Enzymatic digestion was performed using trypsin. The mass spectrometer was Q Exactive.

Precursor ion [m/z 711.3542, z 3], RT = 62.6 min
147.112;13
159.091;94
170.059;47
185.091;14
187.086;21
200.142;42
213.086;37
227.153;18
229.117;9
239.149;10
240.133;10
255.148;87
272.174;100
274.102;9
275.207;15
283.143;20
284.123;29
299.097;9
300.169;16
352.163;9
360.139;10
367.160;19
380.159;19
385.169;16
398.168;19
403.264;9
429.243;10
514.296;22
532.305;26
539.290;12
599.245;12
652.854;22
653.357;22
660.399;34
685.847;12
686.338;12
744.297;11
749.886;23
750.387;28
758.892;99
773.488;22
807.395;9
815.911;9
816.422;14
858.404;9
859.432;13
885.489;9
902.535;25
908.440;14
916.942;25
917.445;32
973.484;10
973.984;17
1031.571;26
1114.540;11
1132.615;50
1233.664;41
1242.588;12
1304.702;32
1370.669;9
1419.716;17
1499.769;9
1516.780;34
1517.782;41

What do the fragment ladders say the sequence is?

Precursor at m/z 711.3542 and 3+, hence neutral mass 2131.041 Da.

y ions in order from the C-terminus, measured from water plus a proton (19.018):
y1 147.112: +128.094 = K
y2 275.207: +128.095 = K
y3 403.264: +128.057 = Q
y4 532.305: +129.041 = E
y5 660.399: +128.094 = K
y6 773.488: +113.089 = L/I
y8 1031.571: +258.083 = perhaps E + E
y9 1132.615: +101.044 = T
y10 1233.664: +101.049 = T
y11 1304.702: +71.038 = A
y12 1419.716: +115.014 = D
y13 1516.780: +97.064 = P
The whole peptide (MH+) lies 615.27 above the last y ion, matching a stretch that the mass alone does not identify

Putting the steps together: [615.27 Da]PDATT[258.083 Da]LKEQKK. This is not a full sequence. L stands for leucine or isoleucine, which have the same mass.

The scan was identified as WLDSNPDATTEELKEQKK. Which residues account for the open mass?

615.27 Da is WLDSN, whose residues add up to 615.265.
258.083 Da is EE, whose residues add up to 258.085.
Its calculated mass is 2131.043 Da, and the precursor gives 2131.041.

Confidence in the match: 99%
Assigned peaks:
* 147.112 = y1
* 275.207 = y2
* 403.264 = y3
* 532.305 = y4
* 660.399 = y5
* 773.488 = y6
* 1031.571 = y8
* 1132.615 = y9
* 1233.664 = y10
* 1304.702 = y11
* 652.854 = y11++
* 1419.716 = y12
* 1516.780 = y13
* 758.892 = y13++
* 815.911 = y14++
* 859.432 = y15++
* 916.942 = y16++
* 973.484 = y17++
* 300.169 = b2
* 514.296 = y4-H2O
* 749.886 = y13-H2O++
* 750.387 = y13-NH3++
* 807.395 = y14-NH3++
* 599.245 = b5-NH3
* 272.174 = a2
* 185.091 = int PD-CO
* 213.086 = int PD
* 229.117 = int LD
* 284.123 = int PDA
* 360.139 = int TEE
* 385.169 = int PDAT
* 398.168 = int NPDA
* 159.091 = immonium W
* 653.357 = y11++ isotope
* 917.445 = y16++ isotope
* 973.984 = y17++ isotope
* 1517.782 = y13 isotope